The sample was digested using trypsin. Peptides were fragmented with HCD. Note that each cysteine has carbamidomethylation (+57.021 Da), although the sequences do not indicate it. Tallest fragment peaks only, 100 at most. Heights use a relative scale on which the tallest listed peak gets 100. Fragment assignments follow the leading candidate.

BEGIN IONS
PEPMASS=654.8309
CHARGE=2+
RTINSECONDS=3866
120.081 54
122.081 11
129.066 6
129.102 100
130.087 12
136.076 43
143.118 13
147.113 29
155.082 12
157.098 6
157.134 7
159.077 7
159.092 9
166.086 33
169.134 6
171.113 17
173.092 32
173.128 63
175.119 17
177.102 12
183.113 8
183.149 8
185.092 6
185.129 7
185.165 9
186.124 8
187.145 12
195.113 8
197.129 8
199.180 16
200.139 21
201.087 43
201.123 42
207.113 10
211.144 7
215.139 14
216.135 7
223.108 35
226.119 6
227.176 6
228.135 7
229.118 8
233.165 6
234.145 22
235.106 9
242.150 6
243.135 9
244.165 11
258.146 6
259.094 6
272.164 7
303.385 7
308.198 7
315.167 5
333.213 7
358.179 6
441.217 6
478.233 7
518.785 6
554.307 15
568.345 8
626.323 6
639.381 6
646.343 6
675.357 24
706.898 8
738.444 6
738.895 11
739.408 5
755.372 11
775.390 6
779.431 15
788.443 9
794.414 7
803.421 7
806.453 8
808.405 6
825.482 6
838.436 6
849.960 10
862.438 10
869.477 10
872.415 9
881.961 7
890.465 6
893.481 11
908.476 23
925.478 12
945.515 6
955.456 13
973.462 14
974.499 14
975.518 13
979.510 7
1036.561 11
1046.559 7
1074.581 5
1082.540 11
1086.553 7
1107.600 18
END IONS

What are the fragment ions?
120.081 [immonium F]; 166.086 [y1]; 173.092 [a2]; 201.087 [b2]; 223.108 [y2]; 478.233 [b9-H2O++]; 794.414 [y7]; 872.415 [b8]; 955.456 [b9-H2O]; 973.462 [b9]; 1086.553 [b10]

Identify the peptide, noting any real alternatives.
AEEGKPM[+15.9949]LTIGF
Estimated confidence: 95%
Other possibilities: none

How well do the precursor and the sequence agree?
Taking 654.8288 as the calculated m/z, the error equals +3.1 ppm.

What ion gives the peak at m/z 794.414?
The peak at m/z 794.414 is the ion y7, which here means the last 7 residues (PMLTIGF), charge 1+.

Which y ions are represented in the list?
y1, y2 and y7.